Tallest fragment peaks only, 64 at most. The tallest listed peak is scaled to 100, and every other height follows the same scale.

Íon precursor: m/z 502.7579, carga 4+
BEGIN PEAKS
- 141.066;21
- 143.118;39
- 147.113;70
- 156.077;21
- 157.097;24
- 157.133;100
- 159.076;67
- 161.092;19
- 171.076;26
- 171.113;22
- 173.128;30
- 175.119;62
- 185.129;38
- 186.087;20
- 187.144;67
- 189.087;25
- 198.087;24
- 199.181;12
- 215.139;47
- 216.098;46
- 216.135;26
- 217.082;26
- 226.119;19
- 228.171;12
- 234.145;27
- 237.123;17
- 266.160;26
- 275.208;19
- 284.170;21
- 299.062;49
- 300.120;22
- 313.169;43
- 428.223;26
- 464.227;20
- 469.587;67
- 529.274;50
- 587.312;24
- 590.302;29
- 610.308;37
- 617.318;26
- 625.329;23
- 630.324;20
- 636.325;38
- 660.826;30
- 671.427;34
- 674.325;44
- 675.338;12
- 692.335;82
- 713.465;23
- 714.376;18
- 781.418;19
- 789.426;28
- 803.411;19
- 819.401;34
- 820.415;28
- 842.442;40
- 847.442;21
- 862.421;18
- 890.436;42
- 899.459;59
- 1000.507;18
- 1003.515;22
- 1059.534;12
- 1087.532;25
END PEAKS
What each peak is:
147.113  y1
284.170  y2
428.223  y4
529.274  y5
692.335  y6
617.318  y17^3
636.325  y18^3
159.076  b2
216.098  b3
1000.507  b10
819.401  b16^2
266.160  y2-H2O
674.325  y6-H2O
803.411  y7-NH3
890.436  y8-NH3
660.826  y12-NH3^2
141.066  b2-H2O
198.087  b3-H2O
186.087  int(GGA)
Candidates: {"TGGAVERLTDTSKYTGSHK": "very strong"}
Modifications: none
Precursor error: +0.2 ppm
Intensity explained: 34%
From protein: Tubulin polymerization-promoting protein family member 3 (TPPP3, A0A9L0T629)
Species: Equus caballus

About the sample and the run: Source species: Equus caballus. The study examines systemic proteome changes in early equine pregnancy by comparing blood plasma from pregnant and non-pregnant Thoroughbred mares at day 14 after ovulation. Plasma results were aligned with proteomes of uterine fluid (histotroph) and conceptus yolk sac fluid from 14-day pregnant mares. Digest: trypsin. These are HCD spectra.